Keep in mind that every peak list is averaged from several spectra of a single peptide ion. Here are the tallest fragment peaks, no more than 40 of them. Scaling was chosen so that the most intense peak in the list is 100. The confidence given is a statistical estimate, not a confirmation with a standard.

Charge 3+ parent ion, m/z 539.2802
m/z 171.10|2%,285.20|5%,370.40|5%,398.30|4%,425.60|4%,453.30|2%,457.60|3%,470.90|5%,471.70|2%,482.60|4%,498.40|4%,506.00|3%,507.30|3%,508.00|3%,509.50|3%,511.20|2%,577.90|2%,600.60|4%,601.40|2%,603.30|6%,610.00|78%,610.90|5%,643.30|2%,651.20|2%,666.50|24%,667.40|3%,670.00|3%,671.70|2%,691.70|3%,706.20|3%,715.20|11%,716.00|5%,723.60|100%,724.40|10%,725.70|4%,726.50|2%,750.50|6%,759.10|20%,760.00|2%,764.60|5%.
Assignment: VANIYDSLHPAM[+15.9949]LR
Confidence in the match: 99%
Not ruled out: none close
Elemental formula: C71H114N20O21S
Theoretical neutral mass: 1614.8188 Da
Backbone bonds with an ion: 6 of 13
Protein: Phosphoenolpyruvate-dependent phosphotransferase system (ptsP, P37177)
Taxon: Escherichia coli
Residues whose order the peaks leave open: Y5-D6, S7-H9, P10-R14
Peak labels:
603.30: y5
470.90: y8++
610.00: y10++
666.50: y11++
723.60: y12++
759.10: y13++
171.10: b2
285.20: b3
398.30: b4
507.30: b9++
715.20: y12-NH3++

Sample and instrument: Material from Escherichia coli was analysed. Fragmentation technique: CID. Expect fragment mass errors of up to 0.5 m/z.